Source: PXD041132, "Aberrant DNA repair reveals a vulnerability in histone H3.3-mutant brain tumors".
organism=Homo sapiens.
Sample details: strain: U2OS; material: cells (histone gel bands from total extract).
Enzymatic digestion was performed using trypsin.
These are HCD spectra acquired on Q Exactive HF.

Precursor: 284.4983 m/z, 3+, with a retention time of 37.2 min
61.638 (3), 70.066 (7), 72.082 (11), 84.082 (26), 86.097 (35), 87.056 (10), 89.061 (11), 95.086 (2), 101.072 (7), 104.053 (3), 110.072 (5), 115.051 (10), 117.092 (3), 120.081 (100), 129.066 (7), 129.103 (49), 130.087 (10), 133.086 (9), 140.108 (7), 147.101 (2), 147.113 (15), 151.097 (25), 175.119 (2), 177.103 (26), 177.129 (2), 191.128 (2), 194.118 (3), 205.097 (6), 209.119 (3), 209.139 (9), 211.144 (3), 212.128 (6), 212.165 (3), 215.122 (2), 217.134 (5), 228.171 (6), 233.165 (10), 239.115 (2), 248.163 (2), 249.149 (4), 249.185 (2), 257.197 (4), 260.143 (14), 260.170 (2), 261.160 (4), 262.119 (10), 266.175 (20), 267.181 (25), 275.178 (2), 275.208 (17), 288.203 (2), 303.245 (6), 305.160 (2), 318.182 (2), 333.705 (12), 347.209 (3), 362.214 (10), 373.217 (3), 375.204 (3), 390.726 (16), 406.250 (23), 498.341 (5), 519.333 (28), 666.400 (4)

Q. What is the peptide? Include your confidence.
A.
1. AGGFLMKK - 0.99

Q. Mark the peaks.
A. 147.113 y(1) +K, 275.208 y(2) +K, 406.250 y(3) +M, 519.333 y(4) +L, 260.170 y(4)++, 666.400 y(5) +F, 333.705 y(5)++, 362.214 y(6)++ +G, 390.726 y(7)++ +G, 129.066 b(2) +AG, 129.103 y(1)-H2O, 130.087 y(1)-NH3, 257.197 y(2)-H2O, 101.072 a(2), 87.056 int(GG-CO), 115.051 int(GG), 177.103 int(GF-CO), 205.097 int(GF), 233.165 int(FL-CO), 260.143 int(MK), 261.160 int(FL), 262.119 int(GGF), 318.182 int(GFL), 375.204 int(GGFL), 84.082 imm K-NH3, 86.097 imm L/I, 104.053 imm M, 120.081 imm F

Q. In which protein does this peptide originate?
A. Phosphoglycerate kinase 1 (PGK1, P00558), residues 185 to 192.

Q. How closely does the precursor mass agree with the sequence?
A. Theoretical m/z 284.4984; mass error -0.5 ppm.